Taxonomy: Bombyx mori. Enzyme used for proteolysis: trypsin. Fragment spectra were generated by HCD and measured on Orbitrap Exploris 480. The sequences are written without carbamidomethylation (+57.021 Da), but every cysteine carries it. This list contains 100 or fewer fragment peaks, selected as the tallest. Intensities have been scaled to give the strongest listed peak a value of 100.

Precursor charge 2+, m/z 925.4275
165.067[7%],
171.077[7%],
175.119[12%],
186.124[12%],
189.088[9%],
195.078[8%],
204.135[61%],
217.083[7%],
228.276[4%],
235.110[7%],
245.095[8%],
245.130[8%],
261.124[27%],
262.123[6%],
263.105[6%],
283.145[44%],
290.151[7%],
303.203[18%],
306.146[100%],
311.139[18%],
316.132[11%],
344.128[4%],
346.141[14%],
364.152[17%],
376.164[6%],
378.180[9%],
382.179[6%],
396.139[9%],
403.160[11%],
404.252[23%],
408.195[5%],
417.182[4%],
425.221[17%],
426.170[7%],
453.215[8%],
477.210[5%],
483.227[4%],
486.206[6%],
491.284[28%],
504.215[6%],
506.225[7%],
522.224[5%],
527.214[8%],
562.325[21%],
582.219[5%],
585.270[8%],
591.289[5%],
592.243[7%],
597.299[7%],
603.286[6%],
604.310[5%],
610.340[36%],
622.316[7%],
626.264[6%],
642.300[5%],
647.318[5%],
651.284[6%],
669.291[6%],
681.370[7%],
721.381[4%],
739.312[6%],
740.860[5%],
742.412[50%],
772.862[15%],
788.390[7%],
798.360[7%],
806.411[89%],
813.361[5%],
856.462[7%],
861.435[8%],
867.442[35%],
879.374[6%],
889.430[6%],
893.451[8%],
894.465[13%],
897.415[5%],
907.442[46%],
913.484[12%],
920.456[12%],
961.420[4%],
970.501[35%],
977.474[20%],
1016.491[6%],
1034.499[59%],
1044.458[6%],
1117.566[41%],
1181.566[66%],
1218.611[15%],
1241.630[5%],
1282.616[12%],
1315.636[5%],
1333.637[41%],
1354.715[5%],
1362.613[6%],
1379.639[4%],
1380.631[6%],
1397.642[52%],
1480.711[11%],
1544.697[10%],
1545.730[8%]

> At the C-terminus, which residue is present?
Lysine [K].

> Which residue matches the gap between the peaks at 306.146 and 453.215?
Peak-to-peak difference 147.069; matches phenylalanine (F), residue mass 147.068.

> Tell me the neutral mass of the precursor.
1848.840 Da [(m/z − 1.00728) × 2].

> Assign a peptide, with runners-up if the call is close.
  AAYFN[Deamidated]TFGGNPM[Oxidation]ASTVGK, probability 0.95

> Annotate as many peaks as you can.
306.15 → b3
806.41 → y8
1181.57 → y12
204.14 → y2
1034.50 → y11
1397.64 → y14
742.41 → y8-CH4SO
283.15 → int YF-CO
1117.57 → y12-CH4SO
1333.64 → y14-CH4SO
970.50 → y11-CH4SO
491.28 → y5
404.25 → y4
562.33 → y6
977.47 → y10
311.14 → int YF
303.20 → y3
425.22 → a4
364.15 → int FN[Deamidated]T
1218.61 → y13-CH4SO
772.86 → y15 2+
346.14 → int FN[Deamidated]T-H2O
1282.62 → y13
920.46 → y9
186.12 → y2-H2O
316.13 → int PM[Oxidation]A
1480.71 → y15-CH4SO
189.09 → int ST
453.22 → b4
245.10 → int PM[Oxidation]
527.21 → int YFN[Deamidated]T
856.46 → y9-CH4SO
171.08 → int ST-H2O
235.11 → int AY
426.17 → int YFN[Deamidated]
217.08 → int N[Deamidated]T
263.11 → int FN[Deamidated]
504.22 → int PM[Oxidation]AST
669.29 → b6
651.28 → b6-H2O
603.29 → int PM[Oxidation]ASTV
376.16 → int FGGN
1380.63 → y14-H2O iso1
1016.49 → y11-H2O
382.18 → int AYF
591.29 → y12 2+
740.86 → y15-CH4SO 2+
1379.64 → y14-H2O

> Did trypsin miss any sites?
No site was missed.

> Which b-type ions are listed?
b3, b4 and b6.

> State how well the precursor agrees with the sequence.
Since the calculated m/z is 925.4249, the error works out to +2.8 ppm.